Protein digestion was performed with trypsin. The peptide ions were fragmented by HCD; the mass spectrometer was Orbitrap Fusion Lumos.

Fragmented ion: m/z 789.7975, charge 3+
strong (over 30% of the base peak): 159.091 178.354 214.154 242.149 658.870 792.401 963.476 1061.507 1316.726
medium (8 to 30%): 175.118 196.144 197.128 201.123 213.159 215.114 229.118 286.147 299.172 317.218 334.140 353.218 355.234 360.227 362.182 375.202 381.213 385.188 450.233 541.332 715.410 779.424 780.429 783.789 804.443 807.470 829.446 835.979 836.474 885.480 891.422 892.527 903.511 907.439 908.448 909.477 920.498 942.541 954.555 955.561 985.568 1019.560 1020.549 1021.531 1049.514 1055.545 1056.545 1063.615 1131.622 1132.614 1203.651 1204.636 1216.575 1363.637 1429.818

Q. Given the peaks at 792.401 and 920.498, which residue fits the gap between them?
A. A gap of 128.097 fits lysine (K), residue mass 128.095.

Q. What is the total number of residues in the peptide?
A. Peptide length = 22 residues.

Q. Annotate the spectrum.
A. 175.118 = y1, 792.401 = y7, 920.498 = y8, 1019.560 = y9, 1316.726 = y12, 658.870 = y12²⁺, 1429.818 = y13, 715.410 = y13²⁺, 835.979 = y15²⁺, 892.527 = y16²⁺, 985.568 = y18²⁺, 1063.615 = y20²⁺, 242.149 = b2, 299.172 = b3, 381.213 = b4-NH3, 807.470 = b8-H2O, 214.154 = a2, 783.789 = p-H2O³⁺, 355.234 = int. IQL, 836.474 = y15²⁺ isotope

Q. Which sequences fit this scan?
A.
#1 QLGVSVIQLLPSLVKPAQSYAR: firm

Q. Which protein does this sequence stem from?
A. Cytidine deaminase 1 (CDA1, O65896), residues 19 to 40; the same sequence is also encoded elsewhere (other genes: 1).

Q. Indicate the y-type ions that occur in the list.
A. y1, y7, y8, y9, y12, y13, y15, y16, y18 and y20.

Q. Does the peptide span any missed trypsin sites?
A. It has none.